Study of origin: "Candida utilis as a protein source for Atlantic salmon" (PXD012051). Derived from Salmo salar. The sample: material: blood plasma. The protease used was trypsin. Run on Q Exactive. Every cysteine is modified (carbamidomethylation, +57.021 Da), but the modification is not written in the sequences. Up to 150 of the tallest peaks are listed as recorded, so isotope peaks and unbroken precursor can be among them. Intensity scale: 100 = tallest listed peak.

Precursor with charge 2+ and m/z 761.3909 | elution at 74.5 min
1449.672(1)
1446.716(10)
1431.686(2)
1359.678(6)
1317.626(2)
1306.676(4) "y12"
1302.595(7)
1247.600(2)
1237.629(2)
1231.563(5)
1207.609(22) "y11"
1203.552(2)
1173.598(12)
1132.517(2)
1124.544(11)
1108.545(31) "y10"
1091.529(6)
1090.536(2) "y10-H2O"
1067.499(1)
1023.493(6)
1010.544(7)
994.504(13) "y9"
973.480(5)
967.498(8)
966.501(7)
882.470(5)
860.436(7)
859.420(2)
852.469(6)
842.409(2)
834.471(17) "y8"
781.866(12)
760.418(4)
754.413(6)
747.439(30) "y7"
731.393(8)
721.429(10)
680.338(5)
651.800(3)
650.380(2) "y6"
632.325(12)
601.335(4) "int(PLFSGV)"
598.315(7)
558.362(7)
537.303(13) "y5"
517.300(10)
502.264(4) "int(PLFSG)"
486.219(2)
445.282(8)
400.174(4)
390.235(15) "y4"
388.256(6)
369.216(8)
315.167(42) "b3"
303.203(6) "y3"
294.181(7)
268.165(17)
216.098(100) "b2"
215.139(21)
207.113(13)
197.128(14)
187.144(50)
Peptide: TNVVNCSPLFSGVK (confidence 99%)
Elemental formula: C66H108N18O21S; Theoretical neutral mass: 1520.7657 Da; Precursor error: +1.0 ppm; Bonds covered: 10 of 13; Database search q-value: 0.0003; Protein: Apolipoprotein B-100 (LOC106571178, A0A1S3M854); Protein positions: 957-970; Protein's organism: Salmo salar; Order not shown by the fragments: T1-N2, G12-K14